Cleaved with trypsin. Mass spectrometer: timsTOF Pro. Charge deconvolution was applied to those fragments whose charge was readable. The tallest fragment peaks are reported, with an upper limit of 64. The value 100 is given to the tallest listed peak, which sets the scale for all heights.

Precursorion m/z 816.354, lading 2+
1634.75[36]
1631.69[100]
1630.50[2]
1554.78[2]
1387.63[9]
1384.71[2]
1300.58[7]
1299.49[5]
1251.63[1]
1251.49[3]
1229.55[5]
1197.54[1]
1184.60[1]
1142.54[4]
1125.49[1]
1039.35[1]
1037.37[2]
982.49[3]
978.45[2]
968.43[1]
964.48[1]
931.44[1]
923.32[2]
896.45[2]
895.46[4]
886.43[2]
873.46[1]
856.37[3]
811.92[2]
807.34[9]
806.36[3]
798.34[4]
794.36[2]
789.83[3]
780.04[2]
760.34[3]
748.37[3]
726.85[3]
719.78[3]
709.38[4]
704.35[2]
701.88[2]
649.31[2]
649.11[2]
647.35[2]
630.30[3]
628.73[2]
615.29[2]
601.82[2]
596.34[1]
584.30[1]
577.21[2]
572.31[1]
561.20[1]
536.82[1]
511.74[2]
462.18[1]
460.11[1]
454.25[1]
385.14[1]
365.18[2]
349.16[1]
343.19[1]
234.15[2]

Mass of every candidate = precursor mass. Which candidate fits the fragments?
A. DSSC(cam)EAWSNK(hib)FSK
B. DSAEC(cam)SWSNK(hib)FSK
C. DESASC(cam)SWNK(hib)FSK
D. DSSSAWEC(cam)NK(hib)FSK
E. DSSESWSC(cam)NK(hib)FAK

DESASC(cam)SWNK(hib)FSK, candidate C.

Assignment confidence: 85%
Interpreted peaks: 1631.69 = precursor, 1387.63 = y11, 807.34 = precursor-H2O 2+, 1300.58 = y10, 1229.55 = y9, 895.46 = y6, 1142.54 = y8, 709.38 = y5, 982.49 = y7, 1251.49 = b10, 234.15 = y2, 923.32 = b8, 615.29 = y9 2+, 1037.37 = b9, 964.48 = y7-H2O, 385.14 = b4-H2O, 1125.49 = y8-NH3